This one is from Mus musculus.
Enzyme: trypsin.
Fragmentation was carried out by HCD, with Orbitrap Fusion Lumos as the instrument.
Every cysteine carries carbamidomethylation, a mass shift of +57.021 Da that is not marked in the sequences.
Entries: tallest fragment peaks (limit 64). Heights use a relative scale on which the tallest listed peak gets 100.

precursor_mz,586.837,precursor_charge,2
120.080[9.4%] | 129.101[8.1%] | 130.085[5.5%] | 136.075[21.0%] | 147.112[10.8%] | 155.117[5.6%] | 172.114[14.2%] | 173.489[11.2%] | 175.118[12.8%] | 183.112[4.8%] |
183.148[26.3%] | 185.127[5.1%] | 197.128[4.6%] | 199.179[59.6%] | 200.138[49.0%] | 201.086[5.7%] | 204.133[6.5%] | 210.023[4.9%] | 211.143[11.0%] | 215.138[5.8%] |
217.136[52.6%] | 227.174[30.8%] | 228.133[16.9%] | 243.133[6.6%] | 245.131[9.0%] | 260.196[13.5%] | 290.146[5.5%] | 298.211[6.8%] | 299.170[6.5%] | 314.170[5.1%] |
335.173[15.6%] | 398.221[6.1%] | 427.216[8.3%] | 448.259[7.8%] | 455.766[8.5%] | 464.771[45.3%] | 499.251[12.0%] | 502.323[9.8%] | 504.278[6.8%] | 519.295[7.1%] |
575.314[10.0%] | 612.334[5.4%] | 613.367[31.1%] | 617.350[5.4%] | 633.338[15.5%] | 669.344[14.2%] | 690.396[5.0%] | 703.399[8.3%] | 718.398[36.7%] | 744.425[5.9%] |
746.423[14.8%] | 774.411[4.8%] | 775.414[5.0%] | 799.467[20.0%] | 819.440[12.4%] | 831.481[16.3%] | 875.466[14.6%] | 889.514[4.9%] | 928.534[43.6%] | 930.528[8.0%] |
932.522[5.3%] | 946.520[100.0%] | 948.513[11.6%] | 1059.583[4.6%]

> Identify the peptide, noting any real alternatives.
#1 LLAELNAIMGK (99%)

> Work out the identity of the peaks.
m/z 147.112: y1
m/z 204.133: y2
m/z 335.173: y3
m/z 448.259: y4
m/z 519.295: y5
m/z 633.338: y6
m/z 746.423: y7
m/z 875.466: y8
m/z 1059.583: y10
m/z 227.174: b2
m/z 298.211: b3
m/z 129.101: y1-18
m/z 130.085: y1-17
m/z 199.179: a2
m/z 299.170: int(LNA)
m/z 314.170: int(LAE)

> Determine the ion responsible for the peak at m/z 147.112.
m/z 147.112 is y1: the last residue (K), charge 1+.

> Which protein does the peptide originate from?
MORC family CW-type zinc finger protein 3 (Morc3, F7BJB9), residues 181 to 191.

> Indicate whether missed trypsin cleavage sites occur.
Zero.

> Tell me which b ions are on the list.
b2 and b3.